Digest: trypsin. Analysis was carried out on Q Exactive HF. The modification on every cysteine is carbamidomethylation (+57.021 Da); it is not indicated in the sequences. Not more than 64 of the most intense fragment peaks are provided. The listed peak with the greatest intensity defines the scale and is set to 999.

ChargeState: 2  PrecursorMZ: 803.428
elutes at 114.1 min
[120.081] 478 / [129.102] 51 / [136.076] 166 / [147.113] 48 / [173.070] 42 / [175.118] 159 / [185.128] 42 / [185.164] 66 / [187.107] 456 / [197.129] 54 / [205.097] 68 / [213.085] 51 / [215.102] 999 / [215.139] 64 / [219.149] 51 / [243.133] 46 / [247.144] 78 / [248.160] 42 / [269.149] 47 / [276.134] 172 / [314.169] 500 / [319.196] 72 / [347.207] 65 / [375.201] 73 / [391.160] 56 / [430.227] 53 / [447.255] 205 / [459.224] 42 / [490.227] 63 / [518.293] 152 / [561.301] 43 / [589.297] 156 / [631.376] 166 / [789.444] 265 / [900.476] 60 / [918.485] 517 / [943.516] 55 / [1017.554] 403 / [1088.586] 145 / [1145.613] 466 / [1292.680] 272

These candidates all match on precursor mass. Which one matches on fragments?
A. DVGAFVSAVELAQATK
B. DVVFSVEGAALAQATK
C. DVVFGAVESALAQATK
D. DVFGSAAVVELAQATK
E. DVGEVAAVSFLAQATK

DVVFGAVESALAQATK (C).

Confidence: confident, 99%
Assigned peaks: 120.081: imm F, 129.102: y1-H2O+, 147.113: y1+, 185.128: AL internal, 187.107: a2+, 205.097: FG internal, 215.102: b2+, 219.149: VF-CO internal, 247.144: VF internal, 248.160: y2+, 276.134: FGA internal, 314.169: b3+, 319.196: y3+, 375.201: VFGA internal, 430.227: y4-NH3+, 447.255: y4+, 518.293: y5+, 561.301: a6+, 589.297: b6+, 631.376: y6+, 789.444: y8+, 900.476: y9-H2O+, 918.485: y9+, 1017.554: y10+, 1088.586: y11+, 1145.613: y12+, 1292.680: y13+